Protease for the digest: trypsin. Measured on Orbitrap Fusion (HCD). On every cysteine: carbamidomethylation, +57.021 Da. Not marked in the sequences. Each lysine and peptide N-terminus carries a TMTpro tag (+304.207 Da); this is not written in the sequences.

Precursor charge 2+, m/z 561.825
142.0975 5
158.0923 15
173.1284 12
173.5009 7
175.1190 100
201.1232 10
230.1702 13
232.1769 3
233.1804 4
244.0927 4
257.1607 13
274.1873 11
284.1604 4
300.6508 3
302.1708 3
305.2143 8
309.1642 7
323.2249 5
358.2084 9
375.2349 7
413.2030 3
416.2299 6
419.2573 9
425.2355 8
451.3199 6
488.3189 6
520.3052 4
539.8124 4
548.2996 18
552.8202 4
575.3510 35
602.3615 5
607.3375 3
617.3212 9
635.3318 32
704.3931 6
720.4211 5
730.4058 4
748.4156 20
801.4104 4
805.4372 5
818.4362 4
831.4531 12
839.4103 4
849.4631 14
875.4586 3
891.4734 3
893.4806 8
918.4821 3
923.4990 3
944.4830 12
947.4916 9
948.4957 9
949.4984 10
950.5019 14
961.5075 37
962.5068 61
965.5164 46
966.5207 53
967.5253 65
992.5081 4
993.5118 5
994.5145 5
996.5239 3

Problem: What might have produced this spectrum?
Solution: NESLTVR
Estimated confidence: 99%

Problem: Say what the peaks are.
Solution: 158.0923 y(1)-NH3+; 173.1284 internal-SL-CO; 175.1190 y(1)+; 201.1232 internal-SL; 257.1607 y(2)-NH3+; 274.1873 y(2)+; 284.1604 internal-SLT-H2O; 302.1708 internal-SLT; 305.2143 whole tag; 358.2084 y(3)-NH3+; 375.2349 y(3)+; 419.2573 b(1)+; 488.3189 y(4)+; 520.3052 a(2)+; 548.2996 b(2)+; 552.8202 parent-H2O++; 575.3510 y(5)+; 607.3375 a(3)+; 617.3212 b(3)-H2O+; 635.3318 b(3)+; 704.3931 y(6)+; 720.4211 a(4)+; 730.4058 b(4)-H2O+; 748.4156 b(4)+; 831.4531 b(5)-H2O+; 849.4631 b(5)+

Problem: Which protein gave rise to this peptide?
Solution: Nuclear mitotic apparatus protein 1 (Numa1, F1LW91), residues 283 to 289.

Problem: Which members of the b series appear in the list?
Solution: b1, b2, b3, b4 and b5.